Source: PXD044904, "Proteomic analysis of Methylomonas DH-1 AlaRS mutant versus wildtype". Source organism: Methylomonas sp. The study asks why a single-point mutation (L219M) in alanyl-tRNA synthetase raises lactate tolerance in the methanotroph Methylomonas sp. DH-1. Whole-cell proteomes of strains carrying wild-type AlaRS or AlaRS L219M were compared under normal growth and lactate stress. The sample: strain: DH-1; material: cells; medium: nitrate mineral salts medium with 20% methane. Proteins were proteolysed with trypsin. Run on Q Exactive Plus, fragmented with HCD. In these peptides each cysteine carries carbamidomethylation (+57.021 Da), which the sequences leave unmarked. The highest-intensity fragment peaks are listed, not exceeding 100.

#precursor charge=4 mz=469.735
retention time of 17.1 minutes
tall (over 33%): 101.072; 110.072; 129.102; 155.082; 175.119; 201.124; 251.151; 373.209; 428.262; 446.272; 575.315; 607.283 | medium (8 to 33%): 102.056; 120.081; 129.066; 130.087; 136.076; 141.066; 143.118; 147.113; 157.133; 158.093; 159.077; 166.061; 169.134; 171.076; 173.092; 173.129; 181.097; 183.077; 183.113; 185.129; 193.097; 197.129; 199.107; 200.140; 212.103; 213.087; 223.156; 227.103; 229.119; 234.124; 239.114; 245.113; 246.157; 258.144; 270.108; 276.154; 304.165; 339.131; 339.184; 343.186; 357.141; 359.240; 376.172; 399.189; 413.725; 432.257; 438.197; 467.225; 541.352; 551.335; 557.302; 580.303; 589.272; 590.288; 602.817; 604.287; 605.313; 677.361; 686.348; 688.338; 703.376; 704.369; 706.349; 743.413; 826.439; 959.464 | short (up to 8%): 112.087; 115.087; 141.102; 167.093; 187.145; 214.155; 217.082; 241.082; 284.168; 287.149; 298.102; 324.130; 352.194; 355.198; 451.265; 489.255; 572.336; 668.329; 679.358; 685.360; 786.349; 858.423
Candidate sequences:
#1 EADLTHHLTN[Deamidated]GNAKPEK (highly likely)
Elemental formula: C79H126N24O29
Calculated mass: 1874.9123 Da
Intensity explained: 30%
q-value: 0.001
Measured neutral mass: 1874.911 Da
Residues whose order the peaks leave open: E1-H6, H7-L8, G11-N12
Marked peaks:
* 129.102 = y1-H2O
* 110.072 = immonium H
* 251.151 = y4^2
* 373.209 = y3
* 147.113 = y1
* 130.087 = y1-NH3
* 102.056 = a1
* 183.077 = b2-H2O
* 173.092 = a2
* 258.144 = y2-H2O
* 605.313 = y11^2
* 276.154 = y2
* 467.225 = internal-DLTH
* 743.413 = y7
* 376.172 = internal-THH
* 959.464 = y9
* 572.336 = y5
* 352.194 = internal-LTH
* 489.255 = internal-LTHH
* 298.102 = b3-H2O
* 786.349 = b7-H2O
* 355.198 = y3-H2O
* 858.423 = y8